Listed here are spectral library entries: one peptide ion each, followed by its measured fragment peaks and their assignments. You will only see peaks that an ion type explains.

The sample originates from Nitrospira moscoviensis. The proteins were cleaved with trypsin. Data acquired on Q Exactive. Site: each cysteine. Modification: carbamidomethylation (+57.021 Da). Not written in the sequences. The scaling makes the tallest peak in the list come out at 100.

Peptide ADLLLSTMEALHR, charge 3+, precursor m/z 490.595
102.055	34	imm E
104.053	65	imm M
110.071	91	imm H
159.076	39	a2
175.118	100	y1
187.071	49	b2
300.153	29	b3
496.294	49	y4
625.335	68	y5
756.372	47	y6
857.416	30	y7
944.453	35	y8
Probability: 99%

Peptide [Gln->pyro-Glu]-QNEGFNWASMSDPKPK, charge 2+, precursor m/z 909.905
129.101	42	y1-H2O
147.112	17	y1
187.071	11	internal EG
226.081	23	b2
226.154	90	y2-H2O
244.164	100	y2
301.125	12	internal NW
341.179	11	internal DPK
355.123	19	b3
394.134	13	b4-H2O
395.122	27	b4-NH3
412.145	60	b4
469.311	94	y4
859.330	33	b7
889.441	21	y8
960.481	37	y9
1146.548	12	y10
1260.592	18	y11
Probability: 99%

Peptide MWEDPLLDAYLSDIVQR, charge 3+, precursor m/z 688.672
158.092	4	y1-NH3
159.076	4	internal DA-CO
159.091	10	imm W
173.128	6	internal LS-CO
175.118	30	y1
183.148	14	internal PL-CO
185.164	3	internal IV-CO
187.070	4	internal DA
199.179	4	internal LL-CO
201.123	11	internal LS
207.111	4	internal AY-CO
211.143	18	internal PL
213.086	3	internal DP
213.159	4	internal IV
227.174	3	internal LL
228.133	3	internal VQ
229.117	20	internal LD
235.105	3	internal AY
249.158	8	internal YL-CO
277.154	3	internal YL
286.150	14	y2-NH3
290.130	18	a2
300.155	6	internal LDA
303.176	12	y2
316.150	11	internal LSD
318.126	15	b2
324.227	9	internal PLL
326.170	7	internal DPL
350.133	6	internal DAY
385.217	7	y3-NH3
402.243	26	y3
415.218	3	internal SDIV
431.156	7	internal WED
439.254	22	internal DPLL
447.168	3	b3
510.292	6	internal PLLDA
515.327	50	y4
562.196	15	b4
630.354	27	y5
659.244	12	b5
699.381	3	y6-H2O
717.385	100	y6
772.331	22	b6
812.463	4	y7-H2O
830.468	48	y7
885.418	6	b7
993.535	21	y8
1000.438	8	b8
1064.564	5	y9
1071.478	11	b9
1179.590	13	y10
1292.676	4	y11
Probability: 99%